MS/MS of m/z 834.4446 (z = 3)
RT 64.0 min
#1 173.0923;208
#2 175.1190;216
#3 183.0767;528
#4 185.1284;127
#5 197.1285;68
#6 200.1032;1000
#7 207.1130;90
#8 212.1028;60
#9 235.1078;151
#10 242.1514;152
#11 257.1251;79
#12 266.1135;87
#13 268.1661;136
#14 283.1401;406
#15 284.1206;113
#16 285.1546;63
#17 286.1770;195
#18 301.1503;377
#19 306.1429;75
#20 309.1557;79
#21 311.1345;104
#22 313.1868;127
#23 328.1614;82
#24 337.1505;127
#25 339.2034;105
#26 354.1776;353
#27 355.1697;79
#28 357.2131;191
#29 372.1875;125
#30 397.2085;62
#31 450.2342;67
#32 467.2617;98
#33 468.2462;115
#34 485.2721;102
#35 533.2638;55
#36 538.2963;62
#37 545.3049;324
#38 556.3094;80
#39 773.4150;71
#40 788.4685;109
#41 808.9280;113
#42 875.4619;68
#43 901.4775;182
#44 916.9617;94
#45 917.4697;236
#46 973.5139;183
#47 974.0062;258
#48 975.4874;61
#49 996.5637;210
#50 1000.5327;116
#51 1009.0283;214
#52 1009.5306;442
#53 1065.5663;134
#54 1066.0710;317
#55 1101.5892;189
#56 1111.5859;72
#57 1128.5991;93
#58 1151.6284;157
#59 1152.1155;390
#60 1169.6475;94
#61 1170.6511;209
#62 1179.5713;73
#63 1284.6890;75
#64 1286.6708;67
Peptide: AQTALAITDTTFRDAHQSLLATR (99%)
Molecular formula: C107H177N33O36
Precursor error: +3.4 ppm
Share of listed intensity explained: 59%
Cleavages seen: 11 of 22
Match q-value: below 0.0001
Neutral mass: 2500.312 Da
Explained peaks: 175.1190 is y1, 788.4685 is y7, 996.5637 is y9, 1111.5859 is y10, 808.9280 is y14²⁺, 916.9617 is y16²⁺, 973.5139 is y17²⁺, 1009.0283 is y18²⁺, 1065.5663 is y19²⁺, 200.1032 is b2, 301.1503 is b3, 372.1875 is b4, 485.2721 is b5, 556.3094 is b6, 183.0767 is b2-NH3, 283.1401 is b3-H2O, 284.1206 is b3-NH3, 354.1776 is b4-H2O, 467.2617 is b5-H2O, 468.2462 is b5-NH3, 538.2963 is b6-H2O, 173.0923 is int. TA, 185.1284 is int. AL, 268.1661 is int. TAL-H2O, 286.1770 is int. TAL, 357.2131 is int. TALA, 1009.5306 is y18²⁺ iso1, 1066.0710 is y19²⁺ iso1

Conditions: The sample material stems from Microbacterium sp. Conditions of this sample: strain: HG3. The sample was digested using trypsin. Run on Q Exactive HF.